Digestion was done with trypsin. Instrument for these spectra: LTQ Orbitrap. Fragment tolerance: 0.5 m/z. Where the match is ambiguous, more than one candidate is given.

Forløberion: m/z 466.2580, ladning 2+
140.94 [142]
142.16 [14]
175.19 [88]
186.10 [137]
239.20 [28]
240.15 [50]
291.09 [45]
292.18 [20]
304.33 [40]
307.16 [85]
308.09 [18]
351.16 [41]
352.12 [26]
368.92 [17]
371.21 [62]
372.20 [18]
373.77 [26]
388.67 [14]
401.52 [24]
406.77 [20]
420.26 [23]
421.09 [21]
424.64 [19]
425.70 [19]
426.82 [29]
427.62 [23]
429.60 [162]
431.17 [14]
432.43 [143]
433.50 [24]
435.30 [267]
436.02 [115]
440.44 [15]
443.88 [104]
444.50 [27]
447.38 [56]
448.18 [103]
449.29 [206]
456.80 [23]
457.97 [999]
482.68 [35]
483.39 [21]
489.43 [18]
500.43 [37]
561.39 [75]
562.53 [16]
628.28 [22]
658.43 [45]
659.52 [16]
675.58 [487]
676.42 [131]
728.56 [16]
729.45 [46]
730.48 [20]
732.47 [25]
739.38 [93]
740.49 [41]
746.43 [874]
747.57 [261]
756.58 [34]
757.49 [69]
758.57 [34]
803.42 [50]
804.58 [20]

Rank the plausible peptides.
[Carbamidomethyl]-KANEKER
Estimated confidence: 85%
Runners-up: something else 15%

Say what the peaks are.
175.19 → y1
186.10 → b1
239.20 → b2-H2O
240.15 → b2-NH3
304.33 → y2
371.21 → b3
372.20 → b3 M+1
373.77 → y6²⁺
432.43 → y3
433.50 → y3 M+1
483.39 → b4-NH3
500.43 → b4
561.39 → y4
562.53 → y4 M+1
628.28 → b5
658.43 → y5-NH3
659.52 → y5-NH3 M+1
675.58 → y5
676.42 → y5 M+1
739.38 → b6-H2O
746.43 → y6
747.57 → y6 M+1
757.49 → b6
758.57 → b6 M+1

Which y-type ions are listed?
y1, y2, y3, y4, y5 and y6.

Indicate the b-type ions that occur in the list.
b1, b3, b4, b5 and b6.